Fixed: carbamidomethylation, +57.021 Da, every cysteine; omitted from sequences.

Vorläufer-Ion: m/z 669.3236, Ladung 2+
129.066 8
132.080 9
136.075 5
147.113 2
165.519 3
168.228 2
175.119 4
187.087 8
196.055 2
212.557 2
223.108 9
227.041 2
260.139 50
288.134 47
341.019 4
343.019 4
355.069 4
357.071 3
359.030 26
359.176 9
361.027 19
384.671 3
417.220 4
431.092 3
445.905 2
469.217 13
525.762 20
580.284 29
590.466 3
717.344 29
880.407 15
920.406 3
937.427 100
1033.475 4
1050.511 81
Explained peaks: y1 (175.119) | y3 (417.220) | y4 (580.284) | y5 (717.344) | y5^2+ (359.176) | y6 (880.407) | y7 (937.427) | y7^2+ (469.217) | y8 (1050.511) | y8^2+ (525.762) | b2 (288.134) | y7-NH3 (920.406) | a2 (260.139) | immonium Y (136.075)
Interpretation: TWLGYHYQNR, high
Elemental formula: C62H84N18O16
Calculated monoisotopic mass: 1336.6313 Da
Intensity explained: 77%
Bond coverage: 7 of 9
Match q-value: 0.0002
Order not shown by the fragments: T1-W2, Q8-N9

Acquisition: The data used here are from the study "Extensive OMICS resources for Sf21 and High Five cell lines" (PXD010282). The study covers Spodoptera frugiperda and Trichoplusia ni. Conditions of this sample: strain: High Five; material: cells; extract: tryptic peptides, high pH reversed-phase prefractionated; method: MaxQuant Andromeda peak list, HCD FTMS. Peptides were generated by digestion with trypsin. Fragments with a clear isotope pattern were recalculated as singly charged ions.